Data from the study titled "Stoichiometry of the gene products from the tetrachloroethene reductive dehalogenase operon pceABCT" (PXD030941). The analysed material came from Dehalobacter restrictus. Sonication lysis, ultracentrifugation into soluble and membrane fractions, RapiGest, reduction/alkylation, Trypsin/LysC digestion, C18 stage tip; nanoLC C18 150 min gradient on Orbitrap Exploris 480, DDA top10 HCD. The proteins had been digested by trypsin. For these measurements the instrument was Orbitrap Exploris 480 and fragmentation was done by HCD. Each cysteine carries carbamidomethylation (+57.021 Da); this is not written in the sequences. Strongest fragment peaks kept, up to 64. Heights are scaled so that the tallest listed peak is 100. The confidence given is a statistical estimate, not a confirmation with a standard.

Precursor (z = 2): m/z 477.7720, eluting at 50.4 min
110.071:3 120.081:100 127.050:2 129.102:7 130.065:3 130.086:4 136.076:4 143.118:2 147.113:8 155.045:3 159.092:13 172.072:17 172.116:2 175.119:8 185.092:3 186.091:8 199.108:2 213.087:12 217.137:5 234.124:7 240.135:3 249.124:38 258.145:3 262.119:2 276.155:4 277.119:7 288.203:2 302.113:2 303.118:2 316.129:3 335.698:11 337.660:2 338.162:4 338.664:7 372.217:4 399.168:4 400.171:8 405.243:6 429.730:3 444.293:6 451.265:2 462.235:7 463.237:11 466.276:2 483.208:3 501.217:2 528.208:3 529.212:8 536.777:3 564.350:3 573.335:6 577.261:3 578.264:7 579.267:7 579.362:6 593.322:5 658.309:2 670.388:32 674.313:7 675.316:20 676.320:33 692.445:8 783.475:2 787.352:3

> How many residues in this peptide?
9 amino acid residues.

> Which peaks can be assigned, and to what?
- b2-NH3, 155.045
- b2, 172.072
- y1, 175.119
- y2, 288.203
- y6²⁺, 335.698
- y4, 444.293
- y5, 573.335
- y6, 670.388
- y7, 783.475

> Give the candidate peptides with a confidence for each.
1) GNLPEGVIR [very high]

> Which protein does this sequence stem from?
Nucleotidase (GQ588_03055, A0A857DEK4), residues 163 to 171.

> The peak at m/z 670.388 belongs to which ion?
Peak m/z 670.388 -> y6: the last 6 residues (PEGVIR), charge 1+.

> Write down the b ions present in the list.
b2.

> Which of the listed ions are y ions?
y1, y2, y4, y5, y6 and y7.